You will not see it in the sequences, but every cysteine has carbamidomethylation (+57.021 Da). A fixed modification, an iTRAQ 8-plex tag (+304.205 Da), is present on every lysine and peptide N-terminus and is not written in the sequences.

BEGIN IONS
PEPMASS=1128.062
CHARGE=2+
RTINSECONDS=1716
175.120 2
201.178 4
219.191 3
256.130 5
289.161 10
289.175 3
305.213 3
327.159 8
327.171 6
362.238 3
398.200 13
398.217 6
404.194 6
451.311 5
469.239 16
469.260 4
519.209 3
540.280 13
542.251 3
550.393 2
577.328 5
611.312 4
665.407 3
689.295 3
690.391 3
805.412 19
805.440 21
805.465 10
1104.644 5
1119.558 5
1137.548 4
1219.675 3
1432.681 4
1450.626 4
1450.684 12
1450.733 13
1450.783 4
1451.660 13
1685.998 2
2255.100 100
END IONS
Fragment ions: 175.12: y1; 289.16: y2; 305.21: cleaved tag; 362.24: b1; 404.19: y3; 519.21: y4; 577.33: b3; 805.44: b5; 1119.56: parent-NH3++; 1137.55: y10; 1432.68: y13-H2O; 1450.68: y13
Rank 1: GSQLDPSESTFLGLDDNR
How sure: probable, 90%
Modified residues: only the fixed ones | Monoisotopic mass: 2254.1020 Da | Source protein: Uncharacterized protein (Ahy_A10g049345, A0A445B6X0) | Residues: 371-388 | Protein's organism: Arachis hypogaea | Neutral mass: 2254.109 Da

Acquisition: The origin of the sample is Arachis hypogaea. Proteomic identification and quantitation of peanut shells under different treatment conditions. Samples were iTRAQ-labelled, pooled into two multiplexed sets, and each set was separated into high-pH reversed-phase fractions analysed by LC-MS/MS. Conditions of this sample: run type: fraction series; material: shell; extract: high-pH reversed-phase peptide fraction; itraq channels: mixed treatment conditions. Protease for the digest: trypsin. The instrument in this experiment was TripleTOF 5600.